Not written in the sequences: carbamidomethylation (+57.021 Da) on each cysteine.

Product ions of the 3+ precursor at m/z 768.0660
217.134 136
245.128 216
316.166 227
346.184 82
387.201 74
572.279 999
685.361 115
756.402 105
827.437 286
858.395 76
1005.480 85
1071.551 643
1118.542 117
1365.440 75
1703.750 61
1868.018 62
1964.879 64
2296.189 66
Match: TGLGWDLDFIIPFAAIPENGR, probability 90%
Formula: C108H160N26O30
Monoisotopic mass: 2301.1794 Da
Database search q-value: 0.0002
Observed mass: 2301.176 Da
Order taken from the database: T1-D8, P12-F13, P17-E18, N19-R21
Assignments:
| m/z | ion |
|---|---|
| 572.28 | y5 |
| 1071.55 | y10 |
| 827.44 | y8 |
| 316.17 | int. PFA |
| 245.13 | int. PF |
| 217.13 | int. PF-CO |
| 1118.54 | b10 |
| 685.36 | y6 |
| 756.40 | y7 |
| 1005.48 | b9 |
| 346.18 | y3 |
| 858.40 | b8 |
| 387.20 | int. PFAA |

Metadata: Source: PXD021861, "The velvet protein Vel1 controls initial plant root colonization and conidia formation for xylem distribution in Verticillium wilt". This sample is of Verticillium dahliae JR2 origin. The enzyme used for digestion was trypsin. Measured on Q Exactive HF. These are deconvoluted peaks, so an ion of higher charge, the precursor included, can appear at its 1+ m/z.